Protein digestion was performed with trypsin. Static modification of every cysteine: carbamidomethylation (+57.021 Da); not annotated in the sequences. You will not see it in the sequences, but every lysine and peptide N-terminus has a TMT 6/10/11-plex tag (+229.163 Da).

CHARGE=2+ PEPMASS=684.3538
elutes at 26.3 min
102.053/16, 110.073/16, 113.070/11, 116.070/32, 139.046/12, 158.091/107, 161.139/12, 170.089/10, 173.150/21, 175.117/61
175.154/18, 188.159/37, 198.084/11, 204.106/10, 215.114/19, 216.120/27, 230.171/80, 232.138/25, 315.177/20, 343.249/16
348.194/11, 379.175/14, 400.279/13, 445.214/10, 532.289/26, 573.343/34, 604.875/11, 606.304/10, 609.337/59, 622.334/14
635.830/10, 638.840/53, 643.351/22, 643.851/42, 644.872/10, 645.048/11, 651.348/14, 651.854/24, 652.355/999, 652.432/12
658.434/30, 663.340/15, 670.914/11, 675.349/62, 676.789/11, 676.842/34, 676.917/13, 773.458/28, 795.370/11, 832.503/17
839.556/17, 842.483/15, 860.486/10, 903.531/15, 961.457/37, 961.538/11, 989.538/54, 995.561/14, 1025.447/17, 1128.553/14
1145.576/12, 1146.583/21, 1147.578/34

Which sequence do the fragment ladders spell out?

In neutral form, the 2+ precursor at m/z 684.3538 has a mass of 1366.693 Da.

Reading from the C-terminal end, the y series starts at water plus a proton (19.018):
y1 175.117: +156.099 = R
y2 232.138: +57.021 = G
y3 379.175: +147.037 = M(+15.99)
y(n) 795.370: +416.195 = a gap, not read here
y(n) 1025.447: +230.077 = perhaps E + T (order unknown)
What is left from the last y ion to MH+: 342.25 = L/I with the terminal +229.16

We read the b series from the N-terminus, starting from a proton (1.007):
b1 343.249: +342.242 = L/I with the terminal +229.16
b3 573.343: +230.094 = perhaps E + T, or M + V (order unknown)
b5 773.458: +200.115 = perhaps L/I + S, or T + V (order unknown)
b6 860.486: +87.028 = S
b7 989.538: +129.052 = E
End of the b ladder to MH+ - H2O: 360.15 = a gap, not read here

Sequence with mass gaps: L(230.094 Da)(200.115 Da)SEM(+15.99)GR. Each L may be isoleucine.

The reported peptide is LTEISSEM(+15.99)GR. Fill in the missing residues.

The gap of 230.094 is TE, calculated 230.090.
The gap of 200.115 is IS, calculated 200.116.
Total: 1366.697 Da calculated, 1366.693 Da from the precursor.

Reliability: high
Assignments:
y1: 175.117
y2: 232.138
y3: 379.175
y7: 795.370
y9: 1025.447
b1: 343.249
b3: 573.343
b5: 773.458
b6: 860.486
b7: 989.538
y1-NH3: 158.091
y2-NH3: 215.114
y3-CH4SO: 315.177
y9-CH4SO: 961.457
b6-H2O: 842.483
a7: 961.538
prec-CH4SO^2: 652.355
prec-H2O^2: 675.349
intact tag: 230.171